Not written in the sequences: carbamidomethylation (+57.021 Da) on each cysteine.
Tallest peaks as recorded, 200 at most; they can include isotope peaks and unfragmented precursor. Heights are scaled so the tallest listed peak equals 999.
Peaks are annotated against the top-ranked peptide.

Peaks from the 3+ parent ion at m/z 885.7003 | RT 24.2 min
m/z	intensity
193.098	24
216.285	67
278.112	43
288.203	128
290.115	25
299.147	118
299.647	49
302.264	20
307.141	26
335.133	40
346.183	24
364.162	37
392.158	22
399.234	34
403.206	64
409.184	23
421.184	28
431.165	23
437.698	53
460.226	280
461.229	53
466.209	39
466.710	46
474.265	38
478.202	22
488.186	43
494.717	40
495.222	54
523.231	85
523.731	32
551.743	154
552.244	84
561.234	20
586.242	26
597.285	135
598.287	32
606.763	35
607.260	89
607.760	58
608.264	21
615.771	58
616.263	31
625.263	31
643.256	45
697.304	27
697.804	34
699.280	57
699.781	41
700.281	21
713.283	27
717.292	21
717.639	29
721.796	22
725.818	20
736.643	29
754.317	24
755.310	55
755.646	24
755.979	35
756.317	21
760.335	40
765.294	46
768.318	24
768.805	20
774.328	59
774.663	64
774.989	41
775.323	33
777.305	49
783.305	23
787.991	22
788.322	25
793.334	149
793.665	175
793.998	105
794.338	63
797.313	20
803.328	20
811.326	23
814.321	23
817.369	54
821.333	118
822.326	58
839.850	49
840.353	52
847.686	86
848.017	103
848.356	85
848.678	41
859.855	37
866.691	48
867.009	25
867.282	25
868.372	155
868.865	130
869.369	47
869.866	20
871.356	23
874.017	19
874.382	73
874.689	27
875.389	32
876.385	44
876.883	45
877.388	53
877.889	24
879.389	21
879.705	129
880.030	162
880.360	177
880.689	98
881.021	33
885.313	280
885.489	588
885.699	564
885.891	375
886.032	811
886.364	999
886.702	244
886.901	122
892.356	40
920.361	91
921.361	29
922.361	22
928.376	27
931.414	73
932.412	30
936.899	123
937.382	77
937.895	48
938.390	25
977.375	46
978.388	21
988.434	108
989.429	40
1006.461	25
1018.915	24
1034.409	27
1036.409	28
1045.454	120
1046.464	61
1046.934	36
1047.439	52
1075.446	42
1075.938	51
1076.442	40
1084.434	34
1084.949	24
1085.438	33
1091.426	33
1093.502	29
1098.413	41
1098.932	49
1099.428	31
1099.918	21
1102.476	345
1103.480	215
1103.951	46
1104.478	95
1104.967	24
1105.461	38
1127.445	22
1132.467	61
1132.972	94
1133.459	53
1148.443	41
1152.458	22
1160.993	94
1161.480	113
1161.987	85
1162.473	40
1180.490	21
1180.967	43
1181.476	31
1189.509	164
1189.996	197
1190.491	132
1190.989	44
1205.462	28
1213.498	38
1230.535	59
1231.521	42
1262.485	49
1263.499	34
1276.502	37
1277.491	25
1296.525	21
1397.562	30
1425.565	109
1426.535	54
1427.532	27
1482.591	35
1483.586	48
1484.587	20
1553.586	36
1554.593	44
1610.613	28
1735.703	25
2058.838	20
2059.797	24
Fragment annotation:
346.183 → y4
403.206 → y5 +G
460.226 → y6 +G
597.285 → y7 +H
299.147 → y7++
760.335 → y8 +Y
817.369 → y9 +G
409.184 → y9++
874.382 → y10 +G
437.698 → y10++
931.414 → y11 +G
466.209 → y11++
988.434 → y12 +G
494.717 → y12++
1045.454 → y13 +G
523.231 → y13++
1102.476 → y14 +G
551.743 → y14++
1230.535 → y15 +Q
615.771 → y15++
697.304 → y16++ +Y
725.818 → y17++ +G
754.317 → y18++ +G
839.850 → y21++ +GGG
1735.703 → y22 +G
868.372 → y22++
936.899 → y23++ +H
1046.934 → y25++ +GY
1075.446 → y26++ +G
1103.951 → y27++ +G
1132.467 → y28++ +G
1160.993 → y29++ +G
1189.509 → y30++ +G
793.334 → y30+++
847.686 → y31+++ +Y
866.691 → y32+++ +G
278.112 → b3 +GGY
335.133 → b4 +G
392.158 → b5 +G
783.305 → b10
920.361 → b11 +H
977.375 → b12 +G
1034.409 → b13 +G
1091.426 → b14 +G
1148.443 → b15 +G
1205.462 → b16 +G
1262.485 → b17 +G
1425.565 → b18 +Y
713.283 → b18++
1553.586 → b19 +Q
777.305 → b19++
1610.613 → b20 +G
2058.838 → b26
1098.413 → b27++ +H
1213.498 → y15-NH3
607.260 → y15-NH3++
717.292 → y17-NH3++
774.328 → y19-NH3++
859.855 → y22-NH3++
928.376 → y23-NH3++
1152.458 → y29-NH3++
1180.967 → y30-NH3++
431.165 → b6-H2O
488.186 → b7-H2O
765.294 → b10-H2O
768.318 → b19-H2O++
768.805 → b19-NH3++
797.313 → b20-NH3++
307.141 → a4
364.162 → a5
755.310 → a10
1397.562 → a18
879.705 → precursor-H2O+++
885.699 → precursor+++
299.647 → y7++ iso1
461.229 → y6 iso1
466.710 → y11++ iso1
523.731 → y13++ iso1
552.244 → y14++ iso1
598.287 → y7 iso1
607.760 → y15-NH3++ iso1
608.264 → y15-NH3++ iso2
697.804 → y16++ iso1
756.317 → a10 iso1
793.665 → y30+++ iso1
793.998 → y30+++ iso2
794.338 → y30+++ iso3
840.353 → y21++ iso1
848.017 → y31+++ iso1
848.356 → y31+++ iso2
875.389 → y10 iso1
886.032 → precursor+++ iso1
886.364 → precursor+++ iso2
886.702 → precursor+++ iso3
921.361 → b11 iso1
922.361 → b11 iso2
932.412 → y11 iso1
989.429 → y12 iso1
1046.464 → y13 iso1
1047.439 → y25++ iso1
1103.480 → y14 iso1
1104.478 → y14 iso2
1132.972 → y28++ iso1
1181.476 → y30-NH3++ iso1
1263.499 → b17 iso1
1554.593 → b19 iso1
Best candidate: GGYGGGGGGYHGGGGGGYQGGGGGGYHGGGGGR - 0.99
Calculated monoisotopic mass: 2654.0780 Da; Precursor mass error: +0.4 ppm; Protein: RNA helicase (Esi_0186_0022, D8LH21); Protein's organism: Ectocarpus siliculosus; Order not shown by the fragments: G9-Y10, G30-R33

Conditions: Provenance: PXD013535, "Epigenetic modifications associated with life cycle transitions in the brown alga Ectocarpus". Biological source: Ectocarpus siliculosus. Recorded for this sample: strain: Ec32; material: histones from isolated nuclei; extract: acid-extracted histones, SDS-PAGE gel band, protease digest. Proteolysis: trypsin. The mass spectrometer used was Q Exactive HF-X, with HCD as the fragmentation method.